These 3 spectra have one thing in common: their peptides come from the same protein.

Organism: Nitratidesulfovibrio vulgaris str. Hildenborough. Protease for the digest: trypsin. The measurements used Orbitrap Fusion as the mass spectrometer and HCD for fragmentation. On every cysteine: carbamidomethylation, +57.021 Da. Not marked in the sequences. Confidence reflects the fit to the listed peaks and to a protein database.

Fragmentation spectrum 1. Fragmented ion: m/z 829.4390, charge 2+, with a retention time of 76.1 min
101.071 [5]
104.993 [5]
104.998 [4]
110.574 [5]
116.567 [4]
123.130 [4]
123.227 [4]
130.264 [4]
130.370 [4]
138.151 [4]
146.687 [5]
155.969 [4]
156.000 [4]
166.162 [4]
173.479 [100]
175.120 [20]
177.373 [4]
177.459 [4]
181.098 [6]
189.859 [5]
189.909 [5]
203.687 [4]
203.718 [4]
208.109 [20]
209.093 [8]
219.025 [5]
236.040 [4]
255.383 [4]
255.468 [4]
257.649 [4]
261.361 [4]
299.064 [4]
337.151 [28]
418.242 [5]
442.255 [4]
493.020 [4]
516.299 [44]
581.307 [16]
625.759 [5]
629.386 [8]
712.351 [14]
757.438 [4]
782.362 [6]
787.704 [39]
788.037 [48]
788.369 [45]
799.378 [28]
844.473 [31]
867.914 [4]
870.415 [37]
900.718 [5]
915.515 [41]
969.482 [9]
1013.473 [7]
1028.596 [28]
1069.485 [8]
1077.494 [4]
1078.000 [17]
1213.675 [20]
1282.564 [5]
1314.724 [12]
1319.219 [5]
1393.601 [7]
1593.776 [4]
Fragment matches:
175.120 y1 +R
516.299 y4 +PLM
629.386 y5 +L
757.438 y6 +Q
844.473 y7 +S
915.515 y8 +A
1028.596 y9 +L
1213.675 y11 +GQ
1314.724 y12 +T
101.071 a2
First choice: AGSQTGQLASQLPLMR (0.99)

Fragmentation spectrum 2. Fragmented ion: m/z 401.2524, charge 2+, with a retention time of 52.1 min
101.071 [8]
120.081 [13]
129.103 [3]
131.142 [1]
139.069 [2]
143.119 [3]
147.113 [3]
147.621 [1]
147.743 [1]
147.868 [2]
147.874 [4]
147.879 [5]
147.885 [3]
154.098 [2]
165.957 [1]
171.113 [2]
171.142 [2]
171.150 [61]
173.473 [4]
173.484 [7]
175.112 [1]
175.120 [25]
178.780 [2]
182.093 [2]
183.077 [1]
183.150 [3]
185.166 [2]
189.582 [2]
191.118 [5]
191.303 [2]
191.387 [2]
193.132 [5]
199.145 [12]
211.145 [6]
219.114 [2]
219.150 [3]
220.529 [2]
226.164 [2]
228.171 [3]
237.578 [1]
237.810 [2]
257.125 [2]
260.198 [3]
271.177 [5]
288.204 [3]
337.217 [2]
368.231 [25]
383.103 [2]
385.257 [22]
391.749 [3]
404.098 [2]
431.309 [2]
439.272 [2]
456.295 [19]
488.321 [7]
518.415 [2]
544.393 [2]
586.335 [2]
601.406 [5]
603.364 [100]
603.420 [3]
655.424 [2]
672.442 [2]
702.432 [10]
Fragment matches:
175.120 y1 +R
288.204 y2 +L
385.257 y3 +P
456.295 y4 +A
603.364 y5 +F
702.432 y6 +V
199.145 b2 +VV
271.177 y2-17
368.231 y3-17
439.272 y4-17
586.335 y5-17
171.150 a2
183.150 internal PL-28
191.118 internal FA-28
211.145 internal PL
219.114 internal FA
120.081 immonium F
First choice: VVFAPLR (0.99)

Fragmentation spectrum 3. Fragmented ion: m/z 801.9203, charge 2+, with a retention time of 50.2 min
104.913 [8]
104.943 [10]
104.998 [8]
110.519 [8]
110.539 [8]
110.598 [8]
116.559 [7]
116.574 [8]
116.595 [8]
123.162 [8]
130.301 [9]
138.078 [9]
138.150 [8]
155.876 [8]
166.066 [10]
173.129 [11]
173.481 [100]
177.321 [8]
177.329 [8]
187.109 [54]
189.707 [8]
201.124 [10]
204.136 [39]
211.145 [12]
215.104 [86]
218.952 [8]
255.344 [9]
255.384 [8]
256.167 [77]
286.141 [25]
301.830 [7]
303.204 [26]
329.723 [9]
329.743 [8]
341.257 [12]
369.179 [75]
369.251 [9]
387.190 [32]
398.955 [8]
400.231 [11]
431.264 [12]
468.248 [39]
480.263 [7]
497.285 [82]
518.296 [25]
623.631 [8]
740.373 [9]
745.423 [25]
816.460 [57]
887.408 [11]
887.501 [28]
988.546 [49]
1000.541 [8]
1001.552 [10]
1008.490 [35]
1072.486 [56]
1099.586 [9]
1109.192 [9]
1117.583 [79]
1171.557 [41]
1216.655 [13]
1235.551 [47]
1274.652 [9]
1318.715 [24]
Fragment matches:
204.136 y2 +GK
303.204 y3 +V
431.264 y4 +Q
518.296 y5 +S
745.423 y7 +NL
816.460 y8 +A
887.501 y9 +A
988.546 y10 +T
1117.583 y11 +E
1216.655 y12 +V
215.104 b2 +DV
286.141 b3 +A
387.190 b4 +T
1099.586 y11-18
369.179 b4-18
468.248 b5-18
187.109 a2
173.129 internal TV-28
201.124 internal TV
First choice: DVATVETAANLSQVGK (0.99)
Likely co-fragmented peptide: AALIYGQM[Oxidation]NEPPGAR, charge 2, m/z 802.40; its peaks: b3 256.167, b4 369.251, y4 400.231, y5 497.285, y7 740.373, y8 887.408, y10 1072.486, y11 1235.551

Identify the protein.
HD domain/sensory box protein (DVU_1020, Q72DA9).

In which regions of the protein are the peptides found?
AGSQTGQLASQLPLMR (121-136), VVFAPLR (188-194), DVATVETAANLSQVGK (548-563).

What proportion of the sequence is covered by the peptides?
The coverage comes to 39 of 701 residues, or 6%.